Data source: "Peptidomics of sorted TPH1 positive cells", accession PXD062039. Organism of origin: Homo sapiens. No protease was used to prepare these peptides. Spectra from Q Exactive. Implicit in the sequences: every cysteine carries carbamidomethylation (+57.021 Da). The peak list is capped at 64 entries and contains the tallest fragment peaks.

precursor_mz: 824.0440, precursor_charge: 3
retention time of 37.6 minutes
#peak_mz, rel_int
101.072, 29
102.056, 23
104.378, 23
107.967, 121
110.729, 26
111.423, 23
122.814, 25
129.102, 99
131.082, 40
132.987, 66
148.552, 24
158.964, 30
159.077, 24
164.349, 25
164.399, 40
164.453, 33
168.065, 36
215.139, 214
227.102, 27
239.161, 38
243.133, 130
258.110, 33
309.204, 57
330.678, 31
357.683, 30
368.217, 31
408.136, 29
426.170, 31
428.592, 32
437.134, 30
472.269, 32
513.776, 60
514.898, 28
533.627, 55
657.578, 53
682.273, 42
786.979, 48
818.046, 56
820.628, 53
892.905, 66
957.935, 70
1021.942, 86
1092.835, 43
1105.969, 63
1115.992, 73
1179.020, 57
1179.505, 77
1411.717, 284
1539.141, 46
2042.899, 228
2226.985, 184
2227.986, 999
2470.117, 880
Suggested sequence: LEGQEEEEDNRDSSMKLSFRA
Reliability: strong
Modified residues: none | Chemical formula: C100H160N30O41S | Calculated monoisotopic mass: 2469.1078 Da | Precursor error: +1.0 ppm | Intensity explained: 64% | Bond coverage: 6 of 20 | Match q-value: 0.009 | Source protein: Chromogranin-A (CHGA, P10645) | Residues: 358-378 | Protein's organism: Homo sapiens | Precursor neutral mass: 2469.110 Da
Assignments: 513.776 is y9^2 | 1411.717 is y12 | 892.905 is y15^2 | 2042.899 is y17 | 1021.942 is y17^2 | 2227.986 is y19 | 1179.020 is y20^2 | 243.133 is b2 | 1105.969 is y19-NH3^2 | 215.139 is a2 | 818.046 is p-H2O^3 | 2470.117 is p | 258.110 is int. QE | 101.072 is Q immonium | 102.056 is E immonium